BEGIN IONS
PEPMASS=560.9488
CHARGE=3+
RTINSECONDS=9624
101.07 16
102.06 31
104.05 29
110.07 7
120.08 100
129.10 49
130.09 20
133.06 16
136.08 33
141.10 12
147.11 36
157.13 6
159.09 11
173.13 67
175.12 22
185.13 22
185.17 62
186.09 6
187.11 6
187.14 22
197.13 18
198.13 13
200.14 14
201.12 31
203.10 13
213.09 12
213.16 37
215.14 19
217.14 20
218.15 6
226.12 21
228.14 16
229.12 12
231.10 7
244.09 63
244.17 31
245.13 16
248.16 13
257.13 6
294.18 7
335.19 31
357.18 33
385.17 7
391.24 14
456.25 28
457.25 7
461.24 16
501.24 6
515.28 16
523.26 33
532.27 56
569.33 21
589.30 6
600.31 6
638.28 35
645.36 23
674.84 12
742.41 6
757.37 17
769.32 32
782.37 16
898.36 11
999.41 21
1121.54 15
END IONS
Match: VIN(deam)QILTEMDGMSTK
Assignment confidence: 60%
Alternative assignments: VINQ(deam)ILTEMDGMSTK (prob. 40%)
Taxon: Homo sapiens | Precursor neutral mass: 1679.825 Da
Matched peaks, assuming the first: y1+ (147.11), y2+ (248.16), y3+ (335.19), y5+ (523.26), y6+ (638.28), y7+ (769.32), y8+ (898.36), y9+ (999.41), b2+ (213.16), b4+ (456.25), b5+ (569.33), y1-H2O+ (129.10), y1-NH3+ (130.09), y3-H2O++ (159.09), y14-H2O++ (782.37), a2+ (185.17), internal-IN(deam)Q (357.18), imm. Q (101.07), imm. E (102.06), imm. M (104.05)

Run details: The sample was sourced from Homo sapiens. Sample conditions: method: Q Exactive, LC-MS/MS. The protease used was trypsin. Spectra were acquired by HCD fragmentation.